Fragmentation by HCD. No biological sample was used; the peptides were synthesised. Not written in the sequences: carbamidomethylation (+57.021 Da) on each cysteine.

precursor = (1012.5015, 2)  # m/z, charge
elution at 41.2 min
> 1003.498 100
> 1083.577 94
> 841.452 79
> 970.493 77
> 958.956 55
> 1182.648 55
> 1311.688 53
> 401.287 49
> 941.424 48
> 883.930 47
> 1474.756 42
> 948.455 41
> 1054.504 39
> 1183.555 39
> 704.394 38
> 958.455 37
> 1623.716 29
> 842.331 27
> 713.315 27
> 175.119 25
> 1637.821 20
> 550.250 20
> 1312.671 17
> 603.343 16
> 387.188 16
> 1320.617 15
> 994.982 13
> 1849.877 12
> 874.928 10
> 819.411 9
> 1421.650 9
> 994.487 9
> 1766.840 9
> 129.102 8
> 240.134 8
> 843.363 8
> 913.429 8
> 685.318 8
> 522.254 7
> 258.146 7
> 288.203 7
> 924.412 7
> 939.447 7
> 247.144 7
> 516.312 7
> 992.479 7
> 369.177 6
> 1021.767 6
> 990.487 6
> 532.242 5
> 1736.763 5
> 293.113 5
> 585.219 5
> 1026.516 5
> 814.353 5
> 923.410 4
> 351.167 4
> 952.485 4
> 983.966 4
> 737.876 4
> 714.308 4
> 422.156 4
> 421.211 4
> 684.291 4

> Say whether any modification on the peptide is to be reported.
None to report.

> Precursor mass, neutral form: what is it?
2022.988 Da. Working: subtract the proton mass 1.00728 from the m/z, then multiply by 2.

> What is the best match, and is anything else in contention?
KEEYYEVLEHTSDILR, 0.99

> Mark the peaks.
mz,ion
175.119,y1
240.134,b2-H2O
258.146,b2
288.203,y2
293.113,int EY
369.177,b3-H2O
387.188,b3
401.287,y3
422.156,int EEY
516.312,y4
522.254,a4
532.242,b4-H2O
550.250,b4
585.219,int EEYY
603.343,y5
685.318,a5
704.394,y6
713.315,b5
737.876,y12++
819.411,y13++
841.452,y7
874.928,y14-H2O++
883.930,y14++
913.429,a7
923.410,b7-H2O
939.447,y15-H2O++
941.424,b7
948.455,y15++
952.485,y8-H2O
970.493,y8
1003.498,parent-H2O++
1026.516,a8
1054.504,b8
1083.577,y9
1182.648,y10
1183.555,b9
1311.688,y11
1320.617,b10
1421.650,b11
1474.756,y12
1623.716,b13
1637.821,y13
1766.840,y14
1849.877,b15

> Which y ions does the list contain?
y1, y2, y3, y4, y5, y6, y7, y8, y9, y10, y11, y12, y13, y14 and y15.